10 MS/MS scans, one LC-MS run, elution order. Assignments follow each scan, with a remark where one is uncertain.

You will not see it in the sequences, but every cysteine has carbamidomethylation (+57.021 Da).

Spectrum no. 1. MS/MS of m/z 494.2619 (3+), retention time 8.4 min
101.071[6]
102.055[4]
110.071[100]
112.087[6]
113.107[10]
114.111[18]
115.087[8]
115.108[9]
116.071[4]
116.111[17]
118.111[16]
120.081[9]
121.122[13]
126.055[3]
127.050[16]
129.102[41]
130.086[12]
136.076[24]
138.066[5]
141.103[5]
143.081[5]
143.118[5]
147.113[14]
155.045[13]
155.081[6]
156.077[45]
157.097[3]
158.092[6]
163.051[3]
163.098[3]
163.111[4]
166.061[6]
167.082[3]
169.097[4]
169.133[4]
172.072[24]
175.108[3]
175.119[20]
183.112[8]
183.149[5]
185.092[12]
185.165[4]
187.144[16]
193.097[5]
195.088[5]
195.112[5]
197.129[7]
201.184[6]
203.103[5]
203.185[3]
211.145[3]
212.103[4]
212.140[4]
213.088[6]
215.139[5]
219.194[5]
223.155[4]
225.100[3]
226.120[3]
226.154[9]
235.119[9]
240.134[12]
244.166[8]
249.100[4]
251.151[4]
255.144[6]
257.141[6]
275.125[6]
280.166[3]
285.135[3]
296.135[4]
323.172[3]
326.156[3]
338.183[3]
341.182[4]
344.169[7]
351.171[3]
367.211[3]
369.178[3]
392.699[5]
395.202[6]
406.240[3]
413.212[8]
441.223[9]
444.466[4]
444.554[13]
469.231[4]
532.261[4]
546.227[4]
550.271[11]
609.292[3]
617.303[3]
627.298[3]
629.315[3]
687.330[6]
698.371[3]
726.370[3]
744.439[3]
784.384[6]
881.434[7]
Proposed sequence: GNLTTLPPHHGTVH
Chance of being right: 0.99
Mass error: +3.8 ppm
Share of listed intensity explained: 34%
Cleavages seen: 8 of 13
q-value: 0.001
Labelled peaks:
ion	m/z
immonium H	110.071
y1-H2O	138.066
b2-NH3	155.045
y1	156.077
b2	172.072
y2	255.144
int HGT	296.135
y3-H2O	338.183
y6^2	344.169
b4-NH3	369.178
y7^2	392.699
y4-H2O	395.202
y4	413.212
y8^2	441.223
int PPHH	469.231
y5-H2O	532.261
y5	550.271
int PPHHGT	627.298
int PHHGTV	629.315
y6	687.330
y7	784.384
y8	881.434

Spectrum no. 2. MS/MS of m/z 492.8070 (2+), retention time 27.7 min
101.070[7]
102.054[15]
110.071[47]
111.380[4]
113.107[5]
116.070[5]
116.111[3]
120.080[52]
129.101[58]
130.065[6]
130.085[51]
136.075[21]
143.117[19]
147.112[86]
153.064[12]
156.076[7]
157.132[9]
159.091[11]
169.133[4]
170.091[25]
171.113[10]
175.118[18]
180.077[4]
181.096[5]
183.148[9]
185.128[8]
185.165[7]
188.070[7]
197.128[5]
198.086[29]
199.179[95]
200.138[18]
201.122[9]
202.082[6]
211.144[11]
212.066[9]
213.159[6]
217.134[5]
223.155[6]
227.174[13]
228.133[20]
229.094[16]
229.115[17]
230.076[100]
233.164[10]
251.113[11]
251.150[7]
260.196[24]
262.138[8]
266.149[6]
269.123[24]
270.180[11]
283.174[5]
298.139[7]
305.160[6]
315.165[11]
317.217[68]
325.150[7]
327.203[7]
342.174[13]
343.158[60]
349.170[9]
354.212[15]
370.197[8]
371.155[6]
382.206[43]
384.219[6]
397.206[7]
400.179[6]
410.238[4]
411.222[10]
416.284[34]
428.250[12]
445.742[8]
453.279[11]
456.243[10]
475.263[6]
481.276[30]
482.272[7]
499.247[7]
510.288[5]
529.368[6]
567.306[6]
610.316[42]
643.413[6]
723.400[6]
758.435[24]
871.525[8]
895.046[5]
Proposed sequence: LLN[+0.9840]NLVGLK
Chance of being right: 0.90
Close rivals: LLNN[+0.9840]LVGLK, probability 0.10
The peaks do not settle the modification site.
Mass error: -2.1 ppm
Share of listed intensity explained: 38%
Cleavages seen: 8 of 8
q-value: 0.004
Labelled peaks (top candidate):
ion	m/z
y1-H2O	129.101
y1-NH3	130.085
y1	147.112
a2	199.179
b2	227.174
y2	260.196
int LVG	270.180
y3	317.217
int NLV	327.203
int LN[+0.9840]N	343.158
int NLVG	384.219
y4	416.284
a4	428.250
b4	456.243
y5	529.368
y6	643.413
y7	758.435
y8	871.525

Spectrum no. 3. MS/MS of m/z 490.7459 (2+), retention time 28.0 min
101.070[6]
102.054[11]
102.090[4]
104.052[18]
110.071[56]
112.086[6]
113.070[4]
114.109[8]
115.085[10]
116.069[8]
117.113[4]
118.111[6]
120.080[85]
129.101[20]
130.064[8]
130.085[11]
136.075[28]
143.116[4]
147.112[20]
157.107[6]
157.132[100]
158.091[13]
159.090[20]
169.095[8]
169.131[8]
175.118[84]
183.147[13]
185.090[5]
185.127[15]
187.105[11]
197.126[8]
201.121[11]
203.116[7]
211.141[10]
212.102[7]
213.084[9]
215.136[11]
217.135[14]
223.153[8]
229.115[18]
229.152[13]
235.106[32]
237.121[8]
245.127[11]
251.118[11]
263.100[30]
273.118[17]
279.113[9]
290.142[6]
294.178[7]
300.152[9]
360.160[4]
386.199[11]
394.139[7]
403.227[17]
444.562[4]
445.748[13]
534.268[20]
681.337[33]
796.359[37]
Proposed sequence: ALDFMLDR
Chance of being right: 0.99
Mass error: -2.5 ppm
Share of listed intensity explained: 59%
Cleavages seen: 6 of 7
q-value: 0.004
Labelled peaks:
ion	m/z
immonium M	104.052
immonium R-NH3	112.086
immonium F	120.080
y1-H2O	157.107
a2	157.132
y1-NH3	158.091
y1	175.118
b2	185.127
int LD-CO	201.121
int LD	229.115
int DF-CO	235.106
int FM-CO	251.118
int DF	263.100
y2-NH3	273.118
int FM	279.113
y2	290.142
b3	300.152
y3-NH3	386.199
int DFM	394.139
y3	403.227
y4	534.268
y5	681.337
y6	796.359

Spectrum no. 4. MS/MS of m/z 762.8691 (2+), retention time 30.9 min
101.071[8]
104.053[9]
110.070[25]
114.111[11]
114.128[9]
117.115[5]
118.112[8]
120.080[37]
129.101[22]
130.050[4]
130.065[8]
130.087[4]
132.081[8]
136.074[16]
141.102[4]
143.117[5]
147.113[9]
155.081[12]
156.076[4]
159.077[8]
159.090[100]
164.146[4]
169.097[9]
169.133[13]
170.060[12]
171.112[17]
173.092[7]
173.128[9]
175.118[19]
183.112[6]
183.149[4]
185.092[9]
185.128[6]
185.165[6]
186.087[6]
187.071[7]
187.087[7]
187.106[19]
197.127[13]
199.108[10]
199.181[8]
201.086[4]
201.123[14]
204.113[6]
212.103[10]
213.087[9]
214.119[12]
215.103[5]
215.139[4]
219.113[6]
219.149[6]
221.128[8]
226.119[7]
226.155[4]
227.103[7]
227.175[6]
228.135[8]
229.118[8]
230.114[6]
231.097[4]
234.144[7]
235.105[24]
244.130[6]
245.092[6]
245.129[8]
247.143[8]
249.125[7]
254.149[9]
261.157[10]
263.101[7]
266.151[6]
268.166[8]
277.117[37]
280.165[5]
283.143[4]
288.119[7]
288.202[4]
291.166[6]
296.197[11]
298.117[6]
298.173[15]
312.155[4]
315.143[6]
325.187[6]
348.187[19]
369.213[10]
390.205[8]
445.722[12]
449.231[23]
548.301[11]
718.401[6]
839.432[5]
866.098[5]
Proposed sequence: DFWQTEGIVTGGSK
Chance of being right: 0.95
Mass error: -1.3 ppm
Share of listed intensity explained: 31%
Cleavages seen: 8 of 13
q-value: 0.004
Labelled peaks:
ion	m/z
immonium Q	101.071
immonium F	120.080
y1-H2O	129.101
y1-NH3	130.087
y1	147.113
immonium W	159.090
y2	234.144
a2	235.105
b2-H2O	245.092
b2	263.101
int TEG	288.119
y3	291.166
y4	348.187
y5	449.231
y6	548.301
y8	718.401

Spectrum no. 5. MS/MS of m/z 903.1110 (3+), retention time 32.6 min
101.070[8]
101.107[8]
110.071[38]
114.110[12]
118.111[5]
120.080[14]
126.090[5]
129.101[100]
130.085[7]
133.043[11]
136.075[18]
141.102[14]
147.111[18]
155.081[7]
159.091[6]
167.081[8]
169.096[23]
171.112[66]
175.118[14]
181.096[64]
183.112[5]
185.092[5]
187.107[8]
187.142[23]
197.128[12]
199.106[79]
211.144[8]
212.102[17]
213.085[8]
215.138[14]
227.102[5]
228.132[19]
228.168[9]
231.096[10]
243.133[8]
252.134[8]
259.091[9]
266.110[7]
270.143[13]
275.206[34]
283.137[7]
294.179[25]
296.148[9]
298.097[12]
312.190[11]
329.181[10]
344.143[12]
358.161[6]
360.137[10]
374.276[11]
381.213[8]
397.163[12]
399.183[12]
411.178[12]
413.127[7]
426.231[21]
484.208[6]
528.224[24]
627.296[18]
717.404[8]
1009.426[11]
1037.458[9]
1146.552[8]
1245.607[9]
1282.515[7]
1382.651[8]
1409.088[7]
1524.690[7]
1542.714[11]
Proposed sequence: PTINPATEEVICHVQEGDVEDVKK
Chance of being right: 0.90
Mass error: -2.2 ppm
Share of listed intensity explained: 64%
Cleavages seen: 10 of 23
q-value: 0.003
Labelled peaks:
ion	m/z
immonium Q	101.070
immonium K	101.107
immonium H	110.071
y1-H2O	129.101
y1-NH3	130.085
immonium C(cam)	133.043
y1	147.111
a2	171.112
b2-H2O	181.096
b2	199.106
int PAT-H2O	252.134
int PAT	270.143
y2	275.206
int NPA	283.137
b3-H2O	294.179
b3	312.190
int TIN	329.181
int DVE	344.143
int TEE	360.137
y3	374.276
int CHV	397.163
int PATE	399.183
int ICH	411.178
b4	426.231
int PATEE	528.224
int PATEEV	627.296
y6	717.404
y10	1146.552
y11	1245.607
y13-H2O	1524.690
y13	1542.714

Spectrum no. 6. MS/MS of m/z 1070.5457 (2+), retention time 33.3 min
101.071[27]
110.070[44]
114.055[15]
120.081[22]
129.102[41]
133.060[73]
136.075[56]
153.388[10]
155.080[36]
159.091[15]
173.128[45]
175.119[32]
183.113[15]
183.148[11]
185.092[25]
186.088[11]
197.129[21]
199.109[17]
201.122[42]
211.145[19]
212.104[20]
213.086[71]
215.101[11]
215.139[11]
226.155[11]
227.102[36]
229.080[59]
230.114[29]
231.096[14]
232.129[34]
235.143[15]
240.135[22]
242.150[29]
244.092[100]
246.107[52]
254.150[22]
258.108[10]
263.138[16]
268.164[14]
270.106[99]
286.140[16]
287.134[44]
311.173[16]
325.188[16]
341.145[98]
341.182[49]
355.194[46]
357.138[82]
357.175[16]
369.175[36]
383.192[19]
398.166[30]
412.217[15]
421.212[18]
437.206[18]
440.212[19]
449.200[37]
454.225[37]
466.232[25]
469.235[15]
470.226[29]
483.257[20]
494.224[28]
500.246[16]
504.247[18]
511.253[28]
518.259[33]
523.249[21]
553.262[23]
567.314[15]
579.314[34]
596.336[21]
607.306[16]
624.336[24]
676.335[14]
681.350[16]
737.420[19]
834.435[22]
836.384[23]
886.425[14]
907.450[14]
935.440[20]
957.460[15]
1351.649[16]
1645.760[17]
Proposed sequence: LGPDQLLNPEKYPDGVATVN
Chance of being right: 0.90
Mass error: -3.7 ppm
Share of listed intensity explained: 19%
Cleavages seen: 8 of 19
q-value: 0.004
Labelled peaks:
ion	m/z
immonium Q	101.071
y1	133.060
immonium Y	136.075
y2-NH3	215.101
y2	232.129
b3	268.164
a4	355.194
b4	383.192
a5	483.257
b5-NH3	494.224
b5	511.253
b6-NH3	607.306
b6	624.336
b7	737.420
b8-NH3	834.435
y9	935.440

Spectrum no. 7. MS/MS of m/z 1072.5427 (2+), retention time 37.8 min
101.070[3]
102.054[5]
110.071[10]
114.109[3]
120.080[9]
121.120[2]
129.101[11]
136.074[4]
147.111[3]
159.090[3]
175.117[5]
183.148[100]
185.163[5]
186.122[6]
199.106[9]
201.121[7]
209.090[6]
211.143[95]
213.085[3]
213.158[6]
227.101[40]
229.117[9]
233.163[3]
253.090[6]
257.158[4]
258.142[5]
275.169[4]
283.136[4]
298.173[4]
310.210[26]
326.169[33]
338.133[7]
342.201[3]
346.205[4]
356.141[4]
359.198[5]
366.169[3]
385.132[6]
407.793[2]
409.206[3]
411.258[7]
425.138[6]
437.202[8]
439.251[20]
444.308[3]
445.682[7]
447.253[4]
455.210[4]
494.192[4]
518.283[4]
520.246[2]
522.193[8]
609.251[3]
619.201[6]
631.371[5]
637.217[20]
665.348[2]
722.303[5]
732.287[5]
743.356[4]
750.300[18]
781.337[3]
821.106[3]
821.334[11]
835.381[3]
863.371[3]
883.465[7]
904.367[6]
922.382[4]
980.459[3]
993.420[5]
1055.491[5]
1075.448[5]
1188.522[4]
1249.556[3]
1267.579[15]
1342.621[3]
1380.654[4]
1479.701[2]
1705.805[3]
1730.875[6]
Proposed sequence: PIVEPEVLPDGDHDLATAQK
Chance of being right: 0.99
Mass error: -4.1 ppm
Share of listed intensity explained: 75%
Cleavages seen: 14 of 19
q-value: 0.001
Labelled peaks:
ion	m/z
immonium Q	101.070
immonium E	102.054
immonium H	110.071
y1-H2O	129.101
y1	147.111
a2	183.148
int IV-CO	185.163
int EP-CO	199.106
int VE-CO	201.121
int EP-H2O	209.090
b2	211.143
int PD	213.085
int IV	213.158
int EP	227.101
int VE	229.117
int DH	253.090
y2-H2O	257.158
y2-NH3	258.142
y2	275.169
b3	310.210
int VEP	326.169
int EPE-H2O	338.133
int IVE	342.201
y3	346.205
int EPE	356.141
int PDGD	385.132
a4	411.258
int DGDH	425.138
b4	439.251
y4	447.253
int VEPE	455.210
y5	518.283
int PDGDH	522.193
y6	631.371
int PDGDHD	637.217
b6	665.348
y8	883.465
y9-H2O	980.459
y10	1055.491
y12-H2O	1249.556
y12	1267.579
y13	1380.654
y16	1705.805

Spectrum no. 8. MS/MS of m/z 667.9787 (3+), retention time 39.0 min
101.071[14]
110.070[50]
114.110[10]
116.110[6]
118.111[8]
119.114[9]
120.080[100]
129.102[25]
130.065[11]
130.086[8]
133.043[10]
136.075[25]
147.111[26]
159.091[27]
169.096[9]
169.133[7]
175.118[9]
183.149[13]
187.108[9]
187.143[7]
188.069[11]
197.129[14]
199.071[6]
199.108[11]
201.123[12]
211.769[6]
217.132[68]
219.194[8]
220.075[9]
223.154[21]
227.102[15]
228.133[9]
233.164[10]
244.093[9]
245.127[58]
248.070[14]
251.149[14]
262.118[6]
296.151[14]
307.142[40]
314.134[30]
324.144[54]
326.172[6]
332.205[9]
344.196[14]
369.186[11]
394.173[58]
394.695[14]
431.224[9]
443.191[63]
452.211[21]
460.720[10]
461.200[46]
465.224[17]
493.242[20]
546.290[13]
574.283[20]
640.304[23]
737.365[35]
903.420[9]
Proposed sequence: HWHIVDDQSFPFVSCK
Chance of being right: 0.99
Mass error: -3.0 ppm
Share of listed intensity explained: 76%
Cleavages seen: 11 of 15
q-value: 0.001
Labelled peaks:
ion	m/z
immonium Q	101.071
immonium H	110.070
immonium F	120.080
y1-H2O	129.102
y1-NH3	130.086
immonium C(cam)	133.043
y1	147.111
immonium W	159.091
int VS-H2O	169.096
int VS	187.108
int FP-CO	217.132
int SC-CO	220.075
int HI-CO	223.154
int DQ	244.093
int FP	245.127
int SC	248.070
int HI	251.149
a2	296.151
y2	307.142
b2	324.144
int PFV	344.196
y6^2	369.186
y3	394.173
b6^2	394.695
int PFVS	431.224
b3-H2O	443.191
b7^2	452.211
b3	461.200
y4	493.242
a4	546.290
b4	574.283
y5	640.304
y6	737.365
b7	903.420

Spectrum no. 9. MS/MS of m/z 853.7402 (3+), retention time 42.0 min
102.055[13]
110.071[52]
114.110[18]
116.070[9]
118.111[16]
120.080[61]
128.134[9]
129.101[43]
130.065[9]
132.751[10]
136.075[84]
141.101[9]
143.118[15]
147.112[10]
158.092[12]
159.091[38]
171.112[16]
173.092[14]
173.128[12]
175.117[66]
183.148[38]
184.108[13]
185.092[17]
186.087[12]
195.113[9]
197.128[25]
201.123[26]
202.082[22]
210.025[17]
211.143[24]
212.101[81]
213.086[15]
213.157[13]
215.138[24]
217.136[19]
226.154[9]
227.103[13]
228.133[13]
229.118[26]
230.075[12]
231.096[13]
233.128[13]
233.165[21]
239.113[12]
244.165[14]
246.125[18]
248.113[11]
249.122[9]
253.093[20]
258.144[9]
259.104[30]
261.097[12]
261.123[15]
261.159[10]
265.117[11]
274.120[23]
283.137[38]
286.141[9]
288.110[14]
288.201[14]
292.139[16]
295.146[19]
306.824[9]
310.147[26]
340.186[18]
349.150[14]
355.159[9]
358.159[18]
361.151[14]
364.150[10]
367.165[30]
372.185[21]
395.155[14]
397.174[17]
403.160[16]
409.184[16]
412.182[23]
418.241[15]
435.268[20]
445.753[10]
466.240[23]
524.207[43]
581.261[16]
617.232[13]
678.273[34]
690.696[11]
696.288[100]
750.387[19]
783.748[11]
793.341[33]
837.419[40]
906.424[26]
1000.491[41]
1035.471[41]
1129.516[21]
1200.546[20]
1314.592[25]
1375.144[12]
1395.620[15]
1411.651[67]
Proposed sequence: ATHGVDDPIEIPNAEYSWEFIR
Chance of being right: 0.99
Mass error: -3.5 ppm
Share of listed intensity explained: 60%
Cleavages seen: 19 of 21
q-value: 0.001
Labelled peaks:
ion	m/z
immonium E	102.055
immonium H	110.071
immonium F	120.080
immonium Y	136.075
y1-NH3	158.092
immonium W	159.091
b2	173.092
y1	175.117
int PI-CO	183.148
int PN-CO	184.108
int DP-CO	185.092
int NA	186.087
int PI	211.143
int PN	212.101
int DP	213.086
int FI-CO	233.165
int TH	239.113
int FI	261.159
int PNA	283.137
y2	288.201
b3-H2O	292.139
b3	310.147
int PIE	340.186
int AEY	364.150
b4	367.165
b8^2	397.174
int SWE	403.160
int PNAE	412.182
y3-NH3	418.241
y3	435.268
b5	466.240
b6	581.261
b7-H2O	678.273
b7	696.288
y5	750.387
b8	793.341
y6	837.419
b9	906.424
y7	1000.491
b10	1035.471
y8	1129.516
y9	1200.546
y10	1314.592
y11	1411.651

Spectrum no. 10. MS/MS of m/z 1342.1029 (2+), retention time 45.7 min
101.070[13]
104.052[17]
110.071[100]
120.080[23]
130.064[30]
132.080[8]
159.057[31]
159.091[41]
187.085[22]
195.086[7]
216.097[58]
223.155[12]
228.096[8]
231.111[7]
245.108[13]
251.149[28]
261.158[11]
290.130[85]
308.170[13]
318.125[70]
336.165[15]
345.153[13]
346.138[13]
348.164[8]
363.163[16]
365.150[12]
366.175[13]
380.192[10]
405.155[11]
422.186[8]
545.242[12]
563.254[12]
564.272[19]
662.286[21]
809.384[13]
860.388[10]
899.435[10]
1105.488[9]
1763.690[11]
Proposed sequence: MWSQFLGNNSYLHGSTPTHLDFM
Chance of being right: 0.60
Labelled peaks:
ion	m/z
immonium Q	101.070
immonium M	104.052
immonium H	110.071
immonium F	120.080
immonium W	159.091
int HG	195.086
int SQ	216.097
int LH-CO	223.155
int LH	251.149
int FL	261.158
a2	290.130
int LHG	308.170
b2	318.125
int PTH	336.165
int SQF-H2O	345.153
int SQF	363.163
int HLD	366.175
b3	405.155
int PTHLD	564.272
y5	662.286
y7	860.388
y10	1105.488

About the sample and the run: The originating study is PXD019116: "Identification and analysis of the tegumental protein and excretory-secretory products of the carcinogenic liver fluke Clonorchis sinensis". The study covers Rattus norvegicus and Clonorchis sinensis. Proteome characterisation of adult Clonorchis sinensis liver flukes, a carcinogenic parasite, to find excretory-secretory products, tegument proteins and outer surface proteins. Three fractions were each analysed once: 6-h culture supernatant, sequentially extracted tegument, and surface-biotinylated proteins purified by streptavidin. The sample: time: adult stage. The sample was digested using trypsin. Source instrument: LTQ Orbitrap Elite.